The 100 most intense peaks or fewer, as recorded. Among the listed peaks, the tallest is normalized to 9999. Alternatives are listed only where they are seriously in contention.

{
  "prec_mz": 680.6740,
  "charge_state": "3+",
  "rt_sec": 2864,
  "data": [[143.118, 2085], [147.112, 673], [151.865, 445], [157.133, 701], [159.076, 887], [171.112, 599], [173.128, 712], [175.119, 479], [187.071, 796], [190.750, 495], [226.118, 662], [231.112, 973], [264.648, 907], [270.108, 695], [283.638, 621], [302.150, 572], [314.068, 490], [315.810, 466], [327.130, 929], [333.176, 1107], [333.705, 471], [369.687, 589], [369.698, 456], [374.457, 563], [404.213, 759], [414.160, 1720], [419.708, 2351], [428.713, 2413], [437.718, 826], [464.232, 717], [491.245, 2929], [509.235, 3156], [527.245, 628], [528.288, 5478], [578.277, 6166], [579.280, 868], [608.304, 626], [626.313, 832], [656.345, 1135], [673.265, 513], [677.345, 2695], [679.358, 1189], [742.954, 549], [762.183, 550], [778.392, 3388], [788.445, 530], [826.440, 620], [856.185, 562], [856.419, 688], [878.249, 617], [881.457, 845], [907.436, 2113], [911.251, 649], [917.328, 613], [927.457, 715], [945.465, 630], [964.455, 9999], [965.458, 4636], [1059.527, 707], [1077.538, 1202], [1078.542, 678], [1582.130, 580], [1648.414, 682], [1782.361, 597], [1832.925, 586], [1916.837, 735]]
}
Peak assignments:
m/z 147.112: y1 +K
m/z 333.176: y3 +GE
m/z 404.213: y4 +A
m/z 491.245: y5 +S
m/z 578.277: y6 +S
m/z 677.345: y7 +V
m/z 778.392: y8 +T
m/z 907.436: y9 +E
m/z 964.455: y10 +G
m/z 1077.538: y11 +I
m/z 187.071: b2 +EG
m/z 1059.527: y11-H2O
m/z 270.108: b3-H2O
m/z 327.130: b4-H2O
m/z 414.160: b5-H2O
m/z 527.245: b6-H2O
m/z 626.313: b7-H2O
m/z 945.465: b10-H2O
m/z 159.076: a2
m/z 143.118: int. IG-CO
m/z 171.112: int. IG
m/z 579.280: y6 iso1
m/z 965.458: y10 iso1
m/z 1078.542: y11 iso1
Shortlist:
  EGTGSIVFTAIGETVSSAGEK (confident, 99%)
Molecular formula: C87H142N22O34
Calculated monoisotopic mass: 2039.0059 Da
Precursor mass error: -2.8 ppm
Explained intensity: 56%
Precursor neutral mass: 2039.000 Da

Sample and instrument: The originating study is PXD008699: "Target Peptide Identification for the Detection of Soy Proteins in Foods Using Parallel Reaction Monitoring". Origin (species): Glycine max. The sample: material: seed (soy ingredient); extract: Tris-HCl urea DTT PVPP buffer, tryptic digest. Cleavage enzyme: trypsin. These are HCD spectra acquired on Q Exactive.